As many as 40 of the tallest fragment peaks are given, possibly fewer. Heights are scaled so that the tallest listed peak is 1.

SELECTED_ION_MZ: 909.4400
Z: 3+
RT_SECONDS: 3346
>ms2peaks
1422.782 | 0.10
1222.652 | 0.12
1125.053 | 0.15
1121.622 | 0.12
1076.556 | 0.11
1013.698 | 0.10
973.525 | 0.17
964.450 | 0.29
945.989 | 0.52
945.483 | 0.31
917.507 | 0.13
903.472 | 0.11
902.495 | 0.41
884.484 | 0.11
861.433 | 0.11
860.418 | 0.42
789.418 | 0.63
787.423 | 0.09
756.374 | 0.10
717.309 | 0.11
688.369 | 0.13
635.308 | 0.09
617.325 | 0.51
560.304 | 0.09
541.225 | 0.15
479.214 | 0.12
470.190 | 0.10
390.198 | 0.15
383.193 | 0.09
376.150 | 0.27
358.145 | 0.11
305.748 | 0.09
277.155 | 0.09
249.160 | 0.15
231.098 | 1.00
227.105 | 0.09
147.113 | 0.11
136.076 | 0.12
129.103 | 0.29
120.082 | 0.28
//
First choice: KIYDSPEMPENEATFAITAGGIGDAK at M+1 - 70%; KIYDSPEMPEN[Deamidated]EATFAITAGGIGDAK - 20%
Precursor neutral mass: 2725.298 Da (M+1 peak)
What each peak is (first sequence):
mz,ion
120.082,imm(F)
129.103,y1-18
136.076,imm(Y)
147.113,y1
358.145,internal PEM
390.198,y4
470.190,internal PENE
479.214,internal IYDS
541.225,internal PENEA
560.304,y6
617.325,y7
688.369,y8
717.309,b12(2+)
789.418,y9
884.484,y10-18
902.495,y10
964.450,b8
973.525,y11

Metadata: The material is from Homo sapiens. The technique used to fragment the peptides was HCD.